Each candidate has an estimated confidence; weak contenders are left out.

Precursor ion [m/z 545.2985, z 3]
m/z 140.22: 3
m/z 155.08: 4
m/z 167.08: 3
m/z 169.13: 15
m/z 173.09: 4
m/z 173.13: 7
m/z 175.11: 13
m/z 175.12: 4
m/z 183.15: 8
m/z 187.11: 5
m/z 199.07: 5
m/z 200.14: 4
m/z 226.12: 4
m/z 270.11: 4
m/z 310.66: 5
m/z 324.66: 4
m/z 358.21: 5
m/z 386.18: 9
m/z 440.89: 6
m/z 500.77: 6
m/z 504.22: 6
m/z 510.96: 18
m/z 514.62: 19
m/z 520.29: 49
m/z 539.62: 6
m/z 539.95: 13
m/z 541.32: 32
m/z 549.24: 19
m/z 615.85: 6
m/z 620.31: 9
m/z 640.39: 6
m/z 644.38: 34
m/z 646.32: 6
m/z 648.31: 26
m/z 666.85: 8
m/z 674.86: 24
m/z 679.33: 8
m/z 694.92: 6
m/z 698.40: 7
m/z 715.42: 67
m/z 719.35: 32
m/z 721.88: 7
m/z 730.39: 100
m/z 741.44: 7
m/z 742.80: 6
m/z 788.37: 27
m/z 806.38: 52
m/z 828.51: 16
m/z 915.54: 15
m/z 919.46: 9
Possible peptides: {"NDRYVASLAARNKVG": "confident, 99%"}
Modified residues: none; Elemental formula: C69H116N24O22; Precursor mass error: +2.5 ppm; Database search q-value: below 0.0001; Protein: Interleukin-6 receptor subunit beta (Il6st, Q00560); Residues: 391-405; Observed mass: 1632.874 Da
Peaks accounted for: 175.11 -> y2 | 644.38 -> y6 | 715.42 -> y7 | 828.51 -> y8 | 915.54 -> y9 | 386.18 -> b3 | 549.24 -> b4 | 648.31 -> b5 | 324.66 -> b5^2 | 719.35 -> b6 | 806.38 -> b7 | 919.46 -> b8 | 730.39 -> b13^2 | 698.40 -> y7-NH3 | 615.85 -> y12-H2O^2 | 788.37 -> b7-H2O | 721.88 -> b13-NH3^2 | 620.31 -> a5 | 539.62 -> parent-NH3^3

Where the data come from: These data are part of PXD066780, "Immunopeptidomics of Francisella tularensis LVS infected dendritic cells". No protease was added before measurement. For these measurements the instrument was Q Exactive.